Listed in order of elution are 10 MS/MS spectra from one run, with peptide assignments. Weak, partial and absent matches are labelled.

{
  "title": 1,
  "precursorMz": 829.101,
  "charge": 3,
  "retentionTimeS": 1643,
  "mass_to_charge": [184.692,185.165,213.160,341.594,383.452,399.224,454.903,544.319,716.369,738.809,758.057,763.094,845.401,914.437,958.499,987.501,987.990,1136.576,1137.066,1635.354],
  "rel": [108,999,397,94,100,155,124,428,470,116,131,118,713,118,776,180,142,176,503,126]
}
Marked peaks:
y5: 544.319
y7: 716.369
y8: 845.401
y9: 958.499
y20^2+: 1136.576
y20^3+: 758.057
b2: 213.160
b4: 399.224
y16-NH3^2+: 914.437
a2: 185.165
Sequence: LVGEIKEEEKNEKLEGDAALNR picked at isotope +1 [55%]; or LVGEIKEEEKN[Deamidated]EKLEGDAALNR [35%]

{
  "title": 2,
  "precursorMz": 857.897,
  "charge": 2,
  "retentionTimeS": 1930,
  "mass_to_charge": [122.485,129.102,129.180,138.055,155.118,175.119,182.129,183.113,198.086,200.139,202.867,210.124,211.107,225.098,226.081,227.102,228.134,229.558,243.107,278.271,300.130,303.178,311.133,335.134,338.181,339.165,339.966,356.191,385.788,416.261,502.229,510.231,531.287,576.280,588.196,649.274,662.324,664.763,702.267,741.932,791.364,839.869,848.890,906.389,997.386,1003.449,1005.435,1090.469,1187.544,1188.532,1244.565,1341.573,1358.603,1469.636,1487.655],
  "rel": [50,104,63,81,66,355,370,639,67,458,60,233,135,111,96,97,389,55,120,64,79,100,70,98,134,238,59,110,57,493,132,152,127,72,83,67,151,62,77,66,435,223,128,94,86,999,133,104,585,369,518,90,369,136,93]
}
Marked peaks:
y1: 175.119
y2: 303.178
y3: 416.261
y4: 531.287
y5: 662.324
y6: 791.364
y7: 906.389
y8: 1003.449
y8^2+: 502.229
y9: 1090.469
y10: 1187.544
y11: 1244.565
y12: 1358.603
b2: 228.134
b3: 356.191
y12-NH3: 1341.573
y13-NH3: 1469.636
b2-H2O: 210.124
b2-NH3: 211.107
b3-H2O: 338.181
b3-NH3: 339.165
b5-NH3: 510.231
a2: 200.139
precursor-NH3^2+: 848.890
internal-QN: 243.107
internal-QNG: 300.130
internal-PDEMD: 588.196
Sequence: QVQNGPSPDEMDIQR picked at isotope +1 [90%]

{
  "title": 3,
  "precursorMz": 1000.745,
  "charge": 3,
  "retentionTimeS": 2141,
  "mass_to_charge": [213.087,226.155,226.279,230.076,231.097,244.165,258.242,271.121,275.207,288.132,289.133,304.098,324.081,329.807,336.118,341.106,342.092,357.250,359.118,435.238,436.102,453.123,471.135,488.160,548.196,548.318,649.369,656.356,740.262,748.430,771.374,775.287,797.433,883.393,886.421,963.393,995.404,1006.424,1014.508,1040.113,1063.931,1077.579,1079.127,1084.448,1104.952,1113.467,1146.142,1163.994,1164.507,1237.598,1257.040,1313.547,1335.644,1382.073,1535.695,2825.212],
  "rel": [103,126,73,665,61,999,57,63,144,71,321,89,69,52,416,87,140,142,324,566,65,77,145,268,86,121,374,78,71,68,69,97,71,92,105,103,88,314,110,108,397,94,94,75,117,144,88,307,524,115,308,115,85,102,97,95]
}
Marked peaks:
y2: 275.207
y3: 435.238
y4: 548.318
y5: 649.369
y6: 748.430
y10: 1237.598
y16^2+: 1006.424
y17^2+: 1063.931
y18^2+: 1113.467
y19^2+: 1163.994
y20^2+: 1257.040
b2: 230.076
b3: 359.118
b4: 488.160
b6: 775.287
y18-NH3^2+: 1104.952
b3-H2O: 341.106
b3-NH3: 342.092
b4-NH3: 471.135
internal-TE-H2O: 213.087
internal-TE: 231.097
internal-WT: 288.132
internal-C[Carbamidomethyl]K: 289.133
Sequence: NN[Deamidated]EEWTVDSC[Carbamidomethyl]TEC[Carbamidomethyl]HC[Carbamidomethyl]QNSVTIC[Carbamidomethyl]KK [75%]; or N[Deamidated]NEEWTVDSC[Carbamidomethyl]TEC[Carbamidomethyl]HC[Carbamidomethyl]QNSVTIC[Carbamidomethyl]KK [25%]

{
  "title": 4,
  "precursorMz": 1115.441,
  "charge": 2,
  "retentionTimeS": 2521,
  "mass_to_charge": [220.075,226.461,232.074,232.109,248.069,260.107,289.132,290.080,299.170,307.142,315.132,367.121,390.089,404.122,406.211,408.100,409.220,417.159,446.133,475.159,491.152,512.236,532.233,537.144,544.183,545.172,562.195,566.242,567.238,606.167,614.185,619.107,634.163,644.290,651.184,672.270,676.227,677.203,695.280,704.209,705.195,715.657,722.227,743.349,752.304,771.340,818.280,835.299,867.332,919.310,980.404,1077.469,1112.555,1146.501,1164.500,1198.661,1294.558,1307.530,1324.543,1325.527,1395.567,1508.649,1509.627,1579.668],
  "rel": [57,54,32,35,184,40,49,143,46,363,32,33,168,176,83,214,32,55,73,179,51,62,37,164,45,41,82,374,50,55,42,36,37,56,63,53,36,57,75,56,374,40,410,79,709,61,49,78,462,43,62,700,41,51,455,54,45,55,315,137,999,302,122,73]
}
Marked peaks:
y2: 307.142
y3: 406.211
y4: 566.242
y5: 695.280
y6: 752.304
y7: 867.332
y9: 1077.469
y10: 1164.500
y12: 1395.567
y13: 1508.649
b2: 248.069
b3: 408.100
b4: 537.144
b5: 651.184
b6: 722.227
b7: 835.299
y2-H2O: 289.132
b3-H2O: 390.089
b5-NH3: 634.163
b6-H2O: 704.209
b6-NH3: 705.195
b7-NH3: 818.280
a2: 220.075
internal-AC[Carbamidomethyl]: 232.074
internal-C[Carbamidomethyl]V-CO: 232.109
internal-C[Carbamidomethyl]V: 260.107
internal-C[Carbamidomethyl]E: 290.080
internal-NAI: 299.170
internal-ENA: 315.132
internal-C[Carbamidomethyl]EN: 404.122
internal-C[Carbamidomethyl]ENA: 475.159
internal-SC[Carbamidomethyl]EN: 491.152
internal-PIDGE: 512.236
Sequence: C[Carbamidomethyl]SC[Carbamidomethyl]ENAIAC[Carbamidomethyl]SPIDGEC[Carbamidomethyl]VC[Carbamidomethyl]K [99%]

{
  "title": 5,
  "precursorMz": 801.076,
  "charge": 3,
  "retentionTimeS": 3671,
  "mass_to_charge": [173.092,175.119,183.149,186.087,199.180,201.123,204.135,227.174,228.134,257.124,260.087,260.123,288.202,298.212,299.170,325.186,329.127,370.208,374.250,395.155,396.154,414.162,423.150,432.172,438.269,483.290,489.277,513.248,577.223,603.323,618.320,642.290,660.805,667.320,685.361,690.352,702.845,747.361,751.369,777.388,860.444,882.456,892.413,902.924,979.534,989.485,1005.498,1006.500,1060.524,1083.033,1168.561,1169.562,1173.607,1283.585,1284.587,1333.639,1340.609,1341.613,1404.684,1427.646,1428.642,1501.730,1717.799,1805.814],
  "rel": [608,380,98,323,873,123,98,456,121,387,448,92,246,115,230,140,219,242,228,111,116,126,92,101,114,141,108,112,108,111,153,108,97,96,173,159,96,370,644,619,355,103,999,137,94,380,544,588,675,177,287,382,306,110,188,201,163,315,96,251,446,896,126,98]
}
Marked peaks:
y1: 175.119
y3: 374.250
y4: 489.277
y5: 618.320
y6: 747.361
y7: 860.444
y8: 989.485
y9: 1060.524
y10: 1173.607
y11: 1333.639
y11^2+: 667.320
y12: 1404.684
y12^2+: 702.845
y13: 1501.730
y13^2+: 751.369
y15: 1717.799
y16^2+: 902.924
b2: 227.174
b3: 298.212
b5: 483.290
b9-NH3: 882.456
a2: 199.180
internal-AN: 186.087
internal-LS: 201.123
internal-ANA: 257.124
internal-IAN: 299.170
internal-PAC[Carbamidomethyl]: 329.127
internal-IANA: 370.208
internal-PAC[Carbamidomethyl]LA: 513.248
internal-PAC[Carbamidomethyl]LAE: 642.290
Sequence: IIANALSSEPAC[Carbamidomethyl]LAEIEEDKAR picked at isotope +1 [90%]

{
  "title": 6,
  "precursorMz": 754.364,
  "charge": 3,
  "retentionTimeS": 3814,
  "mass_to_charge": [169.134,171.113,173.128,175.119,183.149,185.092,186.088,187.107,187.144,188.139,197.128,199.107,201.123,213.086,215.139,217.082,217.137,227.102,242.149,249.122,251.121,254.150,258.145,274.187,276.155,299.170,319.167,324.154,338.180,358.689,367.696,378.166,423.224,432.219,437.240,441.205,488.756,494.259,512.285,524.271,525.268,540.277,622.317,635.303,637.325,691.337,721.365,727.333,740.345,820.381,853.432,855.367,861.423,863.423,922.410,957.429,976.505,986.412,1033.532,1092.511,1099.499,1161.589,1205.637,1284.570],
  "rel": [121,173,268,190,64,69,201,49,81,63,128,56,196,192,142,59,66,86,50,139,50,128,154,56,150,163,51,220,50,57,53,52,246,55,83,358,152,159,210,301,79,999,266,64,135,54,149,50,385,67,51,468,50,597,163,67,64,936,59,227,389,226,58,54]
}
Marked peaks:
y2: 276.155
y3: 423.224
y4: 524.271
y6: 740.345
y7: 855.367
y8: 986.412
y9: 1099.499
y11: 1284.570
b4: 441.205
b5: 540.277
b6: 637.325
b6^2+: 319.167
b7^2+: 367.696
b8: 863.423
b8^2+: 432.219
b9: 976.505
b9^2+: 488.756
b10: 1033.532
b11: 1161.589
y2-H2O: 258.145
y5-H2O: 635.303
b2-H2O: 185.092
b7-H2O^2+: 358.689
a5: 512.285
internal-VP-CO: 169.134
internal-LG: 171.113
internal-GQ: 186.088
internal-VP: 197.128
internal-PE-CO: 199.107
internal-SE: 217.082
internal-PE: 227.102
internal-QI: 242.149
internal-TF: 249.122
internal-LGQ: 299.170
internal-PPE: 324.154
internal-THV: 338.180
internal-ETF: 378.166
internal-PPEL: 437.240
internal-PPELG: 494.259
internal-PELGQ: 525.268
internal-PPELGQ: 622.317
Sequence: TTTHVPPELGQIMDSETFEK picked at isotope +1 [90%]

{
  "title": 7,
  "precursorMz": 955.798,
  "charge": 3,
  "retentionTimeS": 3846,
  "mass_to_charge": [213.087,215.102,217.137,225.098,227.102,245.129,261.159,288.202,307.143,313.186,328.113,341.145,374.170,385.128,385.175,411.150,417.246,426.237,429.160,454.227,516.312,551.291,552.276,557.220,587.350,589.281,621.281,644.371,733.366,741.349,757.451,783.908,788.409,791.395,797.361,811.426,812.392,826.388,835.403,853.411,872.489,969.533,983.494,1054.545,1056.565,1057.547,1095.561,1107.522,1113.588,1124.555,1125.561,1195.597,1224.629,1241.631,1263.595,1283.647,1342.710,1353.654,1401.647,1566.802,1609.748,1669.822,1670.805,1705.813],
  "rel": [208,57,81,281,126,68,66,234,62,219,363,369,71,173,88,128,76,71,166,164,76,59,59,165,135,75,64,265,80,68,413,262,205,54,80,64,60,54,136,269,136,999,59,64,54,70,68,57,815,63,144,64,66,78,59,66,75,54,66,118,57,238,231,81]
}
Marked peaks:
y2: 288.202
y3: 417.246
y4: 516.312
y5: 587.350
y6: 644.371
y7: 757.451
y8: 872.489
y9: 969.533
y10: 1056.565
y11: 1113.588
y12: 1241.631
y16^2+: 835.403
b3: 313.186
b8: 811.426
b11: 1125.561
y12-NH3: 1224.629
y16-H2O^2+: 826.388
b6-H2O: 551.291
b6-NH3: 552.276
internal-PD: 213.087
internal-PDD: 328.113
internal-PDDT: 429.160
internal-PDLGA: 454.227
internal-PDDTQ: 557.220
Sequence: ALQAGQLEN[Deamidated]QAAPDDTQGSPDLGAVELR [50%]; or ALQAGQLENQ[Deamidated]AAPDDTQGSPDLGAVELR [35%]; or ALQAGQLENQAAPDDTQGSPDLGAVELR picked at isotope +1 [10%]

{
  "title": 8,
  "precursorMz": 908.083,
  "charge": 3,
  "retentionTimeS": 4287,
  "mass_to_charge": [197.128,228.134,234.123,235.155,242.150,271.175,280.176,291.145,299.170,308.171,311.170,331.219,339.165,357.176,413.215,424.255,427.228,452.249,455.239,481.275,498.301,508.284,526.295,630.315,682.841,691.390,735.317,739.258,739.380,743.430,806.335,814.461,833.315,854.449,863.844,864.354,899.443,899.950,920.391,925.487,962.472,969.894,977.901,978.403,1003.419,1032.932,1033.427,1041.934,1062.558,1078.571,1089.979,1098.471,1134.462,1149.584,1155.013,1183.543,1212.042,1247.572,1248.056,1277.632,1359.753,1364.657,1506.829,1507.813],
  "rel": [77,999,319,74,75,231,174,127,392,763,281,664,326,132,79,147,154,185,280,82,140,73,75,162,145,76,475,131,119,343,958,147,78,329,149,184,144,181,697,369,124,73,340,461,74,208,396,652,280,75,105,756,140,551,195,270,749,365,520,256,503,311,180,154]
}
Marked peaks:
y2: 331.219
y5: 735.317
y13^2+: 806.335
y14^2+: 863.844
y15^2+: 920.391
y16^2+: 977.901
y17^2+: 1041.934
y18^2+: 1098.471
y19^2+: 1155.013
y20^2+: 1183.543
y21^2+: 1212.042
y22^2+: 1247.572
b3: 228.134
b4: 299.170
b6: 413.215
b7: 526.295
y6-NH3: 833.315
y8-NH3: 1003.419
y9-NH3: 1134.462
y17-H2O^2+: 1032.932
y17-NH3^2+: 1033.427
b7-H2O: 508.284
a4: 271.175
a7: 498.301
internal-IQ: 242.150
internal-IQD: 357.176
y16^2+ M+1: 978.403
Sequence: GAVAGGLIQDLDNC[Carbamidomethyl]SVMAVDC[Carbamidomethyl]EDRR picked at isotope +1 [90%]

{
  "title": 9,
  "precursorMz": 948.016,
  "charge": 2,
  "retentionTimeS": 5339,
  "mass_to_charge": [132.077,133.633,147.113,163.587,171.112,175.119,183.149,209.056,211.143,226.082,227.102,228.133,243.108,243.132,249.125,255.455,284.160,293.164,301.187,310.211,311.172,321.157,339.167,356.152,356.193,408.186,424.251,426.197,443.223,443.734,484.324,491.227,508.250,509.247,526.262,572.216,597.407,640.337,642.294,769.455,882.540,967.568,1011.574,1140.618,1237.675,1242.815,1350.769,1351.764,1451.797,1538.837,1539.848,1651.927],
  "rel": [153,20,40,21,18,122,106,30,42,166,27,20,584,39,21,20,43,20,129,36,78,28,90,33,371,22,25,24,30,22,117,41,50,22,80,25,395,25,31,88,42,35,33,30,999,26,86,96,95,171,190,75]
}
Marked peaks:
y1: 175.119
y4: 484.324
y5: 597.407
y7: 769.455
y8: 882.540
y9: 1011.574
y10: 1140.618
y11: 1237.675
y12: 1350.769
y13: 1451.797
y14: 1538.837
y15: 1651.927
b2: 243.108
b3: 356.193
b4: 443.223
b2-NH3: 226.082
b3-NH3: 339.167
b4-NH3: 426.197
b5-H2O: 526.262
internal-LG: 171.112
internal-LP-CO: 183.149
internal-LP: 211.143
internal-PE: 227.102
internal-EL: 243.132
internal-PLV: 310.211
y12 M+1: 1351.764
y14 M+1: 1539.848
Sequence: NQLSTLPEELGDLPLVR picked at isotope +1 [90%]

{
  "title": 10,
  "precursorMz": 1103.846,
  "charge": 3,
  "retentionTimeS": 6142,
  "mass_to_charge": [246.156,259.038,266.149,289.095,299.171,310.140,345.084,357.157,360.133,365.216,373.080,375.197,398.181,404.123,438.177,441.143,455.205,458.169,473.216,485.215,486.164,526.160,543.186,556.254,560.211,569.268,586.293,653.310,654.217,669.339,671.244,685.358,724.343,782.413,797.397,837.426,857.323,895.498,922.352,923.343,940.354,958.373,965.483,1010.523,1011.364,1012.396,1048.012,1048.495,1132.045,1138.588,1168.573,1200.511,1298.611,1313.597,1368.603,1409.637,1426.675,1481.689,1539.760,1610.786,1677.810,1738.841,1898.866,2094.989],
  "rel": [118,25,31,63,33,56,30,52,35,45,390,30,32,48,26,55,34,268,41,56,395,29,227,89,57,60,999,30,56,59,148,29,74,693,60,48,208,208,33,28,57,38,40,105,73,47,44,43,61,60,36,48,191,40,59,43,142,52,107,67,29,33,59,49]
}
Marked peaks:
y2: 246.156
y3: 375.197
y5: 586.293
y6: 685.358
y7: 782.413
y8: 895.498
y9: 1010.523
y10: 1138.588
y11: 1298.611
y12: 1426.675
y13: 1539.760
y14: 1610.786
y15: 1738.841
y16: 1898.866
y18: 2094.989
y18^2+: 1048.012
y20^2+: 1132.045
b5: 560.211
y5-NH3: 569.268
y12-NH3: 1409.637
b3-NH3: 373.080
b4-NH3: 486.164
b5-NH3: 543.186
b6-NH3: 671.244
b7-NH3: 857.323
b8-NH3: 958.373
internal-PAP: 266.149
internal-C[Carbamidomethyl]Q: 289.095
internal-LGQ: 299.171
internal-PVC[Carbamidomethyl]: 357.157
internal-C[Carbamidomethyl]QA: 360.133
internal-PAPV: 365.216
internal-C[Carbamidomethyl]QD: 404.123
internal-GQWT: 473.216
internal-PVC[Carbamidomethyl]Q: 485.215
internal-PVC[Carbamidomethyl]QA: 556.254
internal-PAPVC[Carbamidomethyl]Q: 653.310
internal-PVC[Carbamidomethyl]QAL: 669.339
Sequence: C[Carbamidomethyl]DNLGQWTAPAPVC[Carbamidomethyl]QALQC[Carbamidomethyl]QDLPVPNEAR picked at isotope +1 [90%]

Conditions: Sample: Homo sapiens. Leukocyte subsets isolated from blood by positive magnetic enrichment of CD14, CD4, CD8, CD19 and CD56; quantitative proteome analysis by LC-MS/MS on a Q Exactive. The sample: clinical group: rheumatoid arthritis; material: CD19+ B cells; treatment: tocilizumab; time: 4 months; method: LC-MS/MS Q Exactive. Protease for the digest: trypsin. The fragmentation method was HCD.